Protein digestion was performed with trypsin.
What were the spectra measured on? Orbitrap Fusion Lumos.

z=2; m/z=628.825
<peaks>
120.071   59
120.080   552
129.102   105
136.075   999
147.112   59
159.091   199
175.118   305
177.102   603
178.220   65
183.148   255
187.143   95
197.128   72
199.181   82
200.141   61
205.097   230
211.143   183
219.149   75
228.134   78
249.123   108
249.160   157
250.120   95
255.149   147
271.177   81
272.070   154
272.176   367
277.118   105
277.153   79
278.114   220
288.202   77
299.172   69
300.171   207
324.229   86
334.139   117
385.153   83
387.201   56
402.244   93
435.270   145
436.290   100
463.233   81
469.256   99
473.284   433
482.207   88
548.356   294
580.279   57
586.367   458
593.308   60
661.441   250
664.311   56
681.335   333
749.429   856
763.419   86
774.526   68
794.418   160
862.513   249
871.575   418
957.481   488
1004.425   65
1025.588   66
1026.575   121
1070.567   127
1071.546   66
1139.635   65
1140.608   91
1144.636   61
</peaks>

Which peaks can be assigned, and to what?
120.080 is imm F; 136.075 is imm Y; 159.091 is imm W; 175.118 is y(1); 272.176 is a(2); 300.171 is b(2); 463.233 is b(3); 469.256 is y(3); 664.311 is y(5)-NH3; 681.335 is y(5); 794.418 is y(6); 957.481 is y(7); 1070.567 is y(8)

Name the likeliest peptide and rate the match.
WLYLPDFFR (99%)
Likely also present: GFEFVYNYLYLANLR (3+, m/z 627.99): 205.097 is b(2); 288.202 is y(2); 334.139 is b(3); 402.244 is y(3); 473.284 is y(4); 580.279 is b(5); 586.367 is y(5); 749.429 is y(6); 862.513 is y(7)